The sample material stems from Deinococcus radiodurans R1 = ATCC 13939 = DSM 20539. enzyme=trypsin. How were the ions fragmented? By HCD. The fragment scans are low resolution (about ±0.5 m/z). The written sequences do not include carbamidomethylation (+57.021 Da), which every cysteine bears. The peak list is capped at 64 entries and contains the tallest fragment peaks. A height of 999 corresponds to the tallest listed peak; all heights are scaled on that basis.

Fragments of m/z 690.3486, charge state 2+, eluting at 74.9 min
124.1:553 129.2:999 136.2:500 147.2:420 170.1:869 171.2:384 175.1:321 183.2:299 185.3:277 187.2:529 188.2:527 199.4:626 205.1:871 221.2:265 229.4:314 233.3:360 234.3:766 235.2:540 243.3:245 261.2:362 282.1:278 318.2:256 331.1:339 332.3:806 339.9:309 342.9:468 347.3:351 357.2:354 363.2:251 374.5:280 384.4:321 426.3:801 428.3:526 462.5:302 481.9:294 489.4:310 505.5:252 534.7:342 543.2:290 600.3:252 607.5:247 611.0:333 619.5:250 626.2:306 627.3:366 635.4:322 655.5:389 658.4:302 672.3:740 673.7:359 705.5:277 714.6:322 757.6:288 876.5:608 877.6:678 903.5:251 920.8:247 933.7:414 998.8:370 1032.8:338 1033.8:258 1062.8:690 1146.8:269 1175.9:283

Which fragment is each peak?
147.2 is y1 +K | 261.2 is y2 +N | 332.3 is y3 +A | 705.5 is y6 +M[+15.9949]LL | 933.7 is y8 +DL | 1062.8 is y9 +E | 205.1 is b2 +GM[+15.9949] | 318.2 is b3 +I | 129.2 is y1-H2O | 243.3 is y2-H2O

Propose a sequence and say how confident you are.
GM[+15.9949]IEDLM[+15.9949]LLANK
Conf.: 0.99
Not ruled out: n/a